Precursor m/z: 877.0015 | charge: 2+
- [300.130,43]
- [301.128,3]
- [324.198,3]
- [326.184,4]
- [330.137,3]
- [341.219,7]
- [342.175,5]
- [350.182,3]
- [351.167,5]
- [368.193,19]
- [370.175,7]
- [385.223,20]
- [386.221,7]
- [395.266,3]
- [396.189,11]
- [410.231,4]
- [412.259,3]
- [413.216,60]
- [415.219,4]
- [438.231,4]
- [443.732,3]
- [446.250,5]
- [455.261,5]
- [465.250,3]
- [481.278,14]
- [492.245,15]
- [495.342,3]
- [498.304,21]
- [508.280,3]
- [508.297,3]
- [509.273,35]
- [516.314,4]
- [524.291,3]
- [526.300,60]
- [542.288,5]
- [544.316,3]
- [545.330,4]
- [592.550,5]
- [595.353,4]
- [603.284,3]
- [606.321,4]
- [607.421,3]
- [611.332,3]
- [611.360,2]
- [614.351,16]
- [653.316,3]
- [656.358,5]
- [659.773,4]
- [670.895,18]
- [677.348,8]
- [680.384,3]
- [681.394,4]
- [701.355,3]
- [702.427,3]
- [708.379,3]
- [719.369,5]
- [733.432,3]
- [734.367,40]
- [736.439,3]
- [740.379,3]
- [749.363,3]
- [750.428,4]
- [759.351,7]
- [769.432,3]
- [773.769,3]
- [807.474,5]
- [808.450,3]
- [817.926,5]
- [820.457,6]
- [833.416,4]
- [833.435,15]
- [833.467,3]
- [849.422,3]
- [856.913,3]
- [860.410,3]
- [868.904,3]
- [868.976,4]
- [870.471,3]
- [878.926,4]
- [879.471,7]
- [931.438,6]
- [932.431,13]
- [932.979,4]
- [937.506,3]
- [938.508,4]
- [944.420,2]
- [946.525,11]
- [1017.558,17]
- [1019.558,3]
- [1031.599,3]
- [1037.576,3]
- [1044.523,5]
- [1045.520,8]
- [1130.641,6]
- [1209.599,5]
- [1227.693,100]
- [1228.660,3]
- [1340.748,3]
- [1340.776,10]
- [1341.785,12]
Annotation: y6 677.348; y7 734.367; y8 833.435; y9 946.525; y10 1017.558; y11 1130.641; y12 1227.693; y12^2+ 614.351; y13 1340.776; y13^2+ 670.895; b3 300.130; b4 413.216; b5 526.300; b7 736.439; b8 807.474; y9-17^2+ 465.250; b4-17 396.189; b5-18 508.280; b6-17 606.321; a4 385.223; a5 498.304; internal NLL 341.219; internal NNL 342.175; internal LPLA 395.266; internal NNLL 455.261; y13 13C 1341.785
Likeliest peptide: ANNLLPLAIVGSNETVK (confidence 99%)
PTMs: none; Precursor error: +5.9 ppm; Share of listed intensity explained: 59%; Bonds covered: 9 of 16; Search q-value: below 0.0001; Observed mass: 1751.988 Da

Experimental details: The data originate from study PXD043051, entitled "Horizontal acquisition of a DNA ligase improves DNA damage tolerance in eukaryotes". The sample was obtained from Adineta vaga. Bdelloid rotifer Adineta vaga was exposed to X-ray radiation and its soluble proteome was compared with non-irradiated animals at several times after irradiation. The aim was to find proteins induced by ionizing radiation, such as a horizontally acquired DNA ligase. Sample conditions: material: whole animal soluble protein extract. Cleavage enzyme: trypsin. Data were collected on timsTOF Pro.